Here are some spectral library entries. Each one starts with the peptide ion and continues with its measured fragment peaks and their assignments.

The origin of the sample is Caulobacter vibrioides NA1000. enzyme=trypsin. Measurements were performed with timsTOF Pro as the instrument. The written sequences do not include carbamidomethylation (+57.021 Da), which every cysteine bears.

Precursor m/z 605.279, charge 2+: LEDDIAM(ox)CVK
mass 215.137 intensity 16 ion a2
mass 228.131 intensity 14
mass 243.135 intensity 16 ion b2
mass 297.066 intensity 11
mass 300.153 intensity 15
mass 314.167 intensity 20
mass 342.090 intensity 17
mass 358.156 intensity 37 ion b3
mass 359.120 intensity 15
mass 389.176 intensity 16
mass 406.216 intensity 22 ion y3
mass 425.154 intensity 13
mass 452.718 intensity 21
mass 455.183 intensity 19 ion b4-H2O
mass 461.738 intensity 18
mass 467.216 intensity 20
mass 473.181 intensity 39
mass 473.194 intensity 11 ion b4
mass 474.194 intensity 13
mass 481.234 intensity 19
mass 483.202 intensity 13
mass 489.249 intensity 22 ion y4-CH4SO
mass 515.190 intensity 20
mass 517.238 intensity 14
mass 518.196 intensity 17
mass 526.219 intensity 11
mass 534.259 intensity 15
mass 539.735 intensity 29 ion y9-H2O(2+)
mass 547.751 intensity 24
mass 553.248 intensity 25 ion y4
mass 560.283 intensity 23
mass 580.245 intensity 20
mass 588.253 intensity 26
mass 608.227 intensity 12
mass 616.330 intensity 16
mass 616.389 intensity 16
mass 624.285 intensity 95 ion y5
mass 625.267 intensity 19
mass 625.306 intensity 11
mass 626.309 intensity 16
mass 644.306 intensity 13
mass 671.330 intensity 18
mass 673.362 intensity 26
mass 674.267 intensity 11
mass 698.424 intensity 13
mass 708.231 intensity 11
mass 723.254 intensity 19
mass 737.374 intensity 47 ion y6
mass 737.408 intensity 22
mass 766.464 intensity 12
mass 787.320 intensity 11
mass 788.404 intensity 37 ion y7-CH4SO
mass 804.367 intensity 12
mass 852.401 intensity 38 ion y7
mass 885.393 intensity 13
mass 903.421 intensity 35
mass 904.430 intensity 37
mass 916.392 intensity 12
mass 951.399 intensity 16
mass 967.420 intensity 95 ion y8
mass 968.421 intensity 100 ion y8 13C
mass 1029.393 intensity 13
mass 1096.477 intensity 70 ion y9
mass 1098.465 intensity 13
Estimated confidence: 0.99

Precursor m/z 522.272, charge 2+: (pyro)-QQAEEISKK
mass 198.121 intensity 8
mass 216.135 intensity 8
mass 228.095 intensity 4
mass 233.092 intensity 5
mass 241.102 intensity 7
mass 275.209 intensity 5 ion y2
mass 290.036 intensity 7
mass 307.761 intensity 6
mass 312.139 intensity 6
mass 352.129 intensity 5
mass 354.213 intensity 6
mass 359.216 intensity 5
mass 362.239 intensity 15 ion y3
mass 362.637 intensity 8
mass 364.143 intensity 6
mass 372.174 intensity 4
mass 373.180 intensity 5
mass 377.143 intensity 5
mass 387.138 intensity 5
mass 393.731 intensity 6
mass 411.178 intensity 6
mass 422.162 intensity 5 ion b4-H2O
mass 428.294 intensity 4
mass 430.196 intensity 11
mass 448.204 intensity 6
mass 458.237 intensity 7 ion y8-NH3(2+)
mass 460.144 intensity 8
mass 461.184 intensity 5
mass 470.666 intensity 7
mass 475.322 intensity 10 ion y4
mass 475.336 intensity 7
mass 478.209 intensity 6
mass 484.101 intensity 5
mass 485.157 intensity 7
mass 500.176 intensity 6
mass 501.161 intensity 7
mass 506.233 intensity 8
mass 513.764 intensity 5 ion precursor-NH3(2+)
mass 514.267 intensity 6 ion precursor-NH3(2+) 13C
mass 515.197 intensity 4
mass 520.162 intensity 4
mass 524.277 intensity 10
mass 526.117 intensity 4
mass 528.197 intensity 5
mass 529.275 intensity 5
mass 534.259 intensity 6
mass 540.224 intensity 5
mass 552.111 intensity 6
mass 572.285 intensity 4
mass 602.215 intensity 4
mass 604.367 intensity 23 ion y5
mass 615.362 intensity 6
mass 618.297 intensity 5
mass 637.363 intensity 4
mass 653.297 intensity 4
mass 670.323 intensity 6
mass 698.353 intensity 6
mass 733.425 intensity 4
mass 734.394 intensity 5
mass 804.447 intensity 26 ion y7
mass 833.380 intensity 17
mass 909.273 intensity 4
mass 925.494 intensity 5
mass 1042.537 intensity 100
Estimated confidence: 0.99

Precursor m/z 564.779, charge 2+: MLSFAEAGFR
mass 207.112 intensity 2 ion int. SF-CO
mass 217.137 intensity 11 ion a2
mass 218.146 intensity 1
mass 235.108 intensity 2 ion int. SF
mass 245.132 intensity 6 ion b2
mass 305.161 intensity 1 ion y2-NH3
mass 306.143 intensity 2 ion int. SFA
mass 314.151 intensity 6 ion b3-H2O
mass 330.182 intensity 2
mass 332.163 intensity 6 ion b3
mass 379.209 intensity 8 ion y3
mass 417.181 intensity 1
mass 433.223 intensity 5 ion y4-NH3
mass 435.186 intensity 1 ion int. SFAE
mass 450.247 intensity 17 ion y4
mass 460.226 intensity 2
mass 561.273 intensity 3 ion y5-H2O
mass 579.288 intensity 29 ion y5
mass 638.398 intensity 2
mass 650.325 intensity 47 ion y6
mass 797.396 intensity 27 ion y7
mass 854.412 intensity 1
mass 866.409 intensity 6 ion y8-H2O
mass 883.420 intensity 1
mass 884.407 intensity 2
mass 884.428 intensity 100 ion y8
mass 894.412 intensity 3
mass 944.389 intensity 1
mass 979.500 intensity 3 ion y9-H2O
mass 979.505 intensity 3
mass 997.508 intensity 15 ion y9
mass 1007.500 intensity 4
mass 1063.516 intensity 2
mass 1080.526 intensity 4
mass 1110.542 intensity 5
Estimated confidence: 0.99